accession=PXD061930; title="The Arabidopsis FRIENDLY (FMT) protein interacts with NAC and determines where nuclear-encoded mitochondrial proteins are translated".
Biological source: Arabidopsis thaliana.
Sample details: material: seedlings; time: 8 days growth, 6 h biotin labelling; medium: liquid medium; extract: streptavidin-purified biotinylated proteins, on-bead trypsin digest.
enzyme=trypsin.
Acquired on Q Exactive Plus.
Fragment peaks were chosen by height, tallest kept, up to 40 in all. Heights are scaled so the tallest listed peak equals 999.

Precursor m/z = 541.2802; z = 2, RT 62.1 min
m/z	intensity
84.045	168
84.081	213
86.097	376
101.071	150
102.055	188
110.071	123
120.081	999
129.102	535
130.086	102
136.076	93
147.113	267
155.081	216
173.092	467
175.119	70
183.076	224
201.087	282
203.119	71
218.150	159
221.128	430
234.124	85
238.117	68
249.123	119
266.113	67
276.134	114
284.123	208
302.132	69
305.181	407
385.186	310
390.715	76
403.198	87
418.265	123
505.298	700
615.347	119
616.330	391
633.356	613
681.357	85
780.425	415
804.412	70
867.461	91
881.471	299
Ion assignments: 84.05 -> Imm-E-H2O, 84.08 -> Imm-K-NH3, 86.10 -> Imm-L/I, 101.07 -> Imm-Q, 102.06 -> a1, 120.08 -> Imm-F, 129.10 -> y1-H2O, 130.09 -> y1-NH3, 147.11 -> y1, 173.09 -> a2, 183.08 -> b2-H2O, 201.09 -> b2, 218.15 -> y2, 221.13 -> internal TF-CO, 249.12 -> internal TF, 276.13 -> internal FQ, 284.12 -> b3-H2O, 302.13 -> b3, 305.18 -> y3, 390.72 -> y7 2+, 418.27 -> y4, 505.30 -> y5, 615.35 -> y6-H2O, 616.33 -> y6-NH3, 633.36 -> y6, 780.43 -> y7, 881.47 -> y8
Interpretation: EATFQSLSAK
Probability correct: 99%
Modified residues: none
Intensity explained: 85%
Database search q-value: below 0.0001
Order not fixed by the main ion series: E1-A2